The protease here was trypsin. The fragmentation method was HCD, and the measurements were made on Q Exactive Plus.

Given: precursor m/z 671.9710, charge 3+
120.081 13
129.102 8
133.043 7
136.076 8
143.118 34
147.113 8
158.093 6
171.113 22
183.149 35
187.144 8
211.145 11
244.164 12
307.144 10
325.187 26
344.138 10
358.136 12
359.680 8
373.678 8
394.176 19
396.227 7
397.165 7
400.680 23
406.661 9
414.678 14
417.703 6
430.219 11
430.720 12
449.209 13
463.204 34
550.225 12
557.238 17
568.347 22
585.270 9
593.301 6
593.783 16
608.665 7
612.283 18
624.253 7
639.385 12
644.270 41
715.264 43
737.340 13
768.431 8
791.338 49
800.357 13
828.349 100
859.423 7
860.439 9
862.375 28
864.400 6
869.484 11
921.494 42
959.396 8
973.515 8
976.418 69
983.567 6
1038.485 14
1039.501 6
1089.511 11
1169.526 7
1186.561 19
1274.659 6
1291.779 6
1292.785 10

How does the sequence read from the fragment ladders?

The precursor has m/z 671.9710 and charge 3+, which gives a neutral mass of 2012.891 Da.

y series read C-terminus first; origin at water plus a proton (19.018):
y1 147.113: +128.095 = K
y2 307.144: +160.031 = C(+57.02)
y3 394.176: +87.032 = S
y4 557.238: +163.062 = Y
y5 644.270: +87.032 = S
y6 791.338: +147.068 = F
y7 862.375: +71.037 = A
y8 976.418: +114.043 = N
y9 1089.511: +113.093 = L/I
y10 1186.561: +97.050 = P
Spacing between the final y ion and MH+: 827.34 = an unread stretch

b fragments, read from the N-terminus, starting with one proton (1.007):
b ion 397.165: +396.158 = an unread stretch
b ion 715.264: +318.099 = an unread stretch
b ion 828.349: +113.085 = L/I
b ion 1038.485: +210.136 = perhaps L/I + P (order unknown)

Combined: <gap 396.158><gap 318.099>LPLNAFSYSC[+57.0215]K. These steps give only the mass of each gap. Any L could be I.

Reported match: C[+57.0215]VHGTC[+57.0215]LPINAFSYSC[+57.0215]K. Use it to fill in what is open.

C[+57.0215]VH weighs 396.158, for the gap of 396.158.
GTC[+57.0215] weighs 318.100, for the gap of 318.099.
Whole peptide: calculated 2012.891 Da, measured 2012.891.

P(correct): 0.99
Assignments: 828.349 is b7; 976.418 is y8; 791.338 is y6; 715.264 is b6; 644.270 is y5; 183.149 is internal LP-CO; 463.204 is b8++; 862.375 is y7; 325.187 is internal PIN; 394.176 is y3; 1186.561 is y10; 612.283 is b11++; 557.238 is y4; 593.783 is y10++; 414.678 is b7++; 1038.485 is b9; 120.081 is imm(F); 800.357 is a7; 358.136 is b6++; 1089.511 is y9; 211.145 is internal LP; 307.144 is y2; 585.270 is y10-NH3++; 136.076 is imm(Y); 129.102 is y1-H2O; 959.396 is y8-NH3; 147.113 is y1; 1169.526 is y10-NH3; 396.227 is internal PINA; 397.165 is b3; 133.043 is a1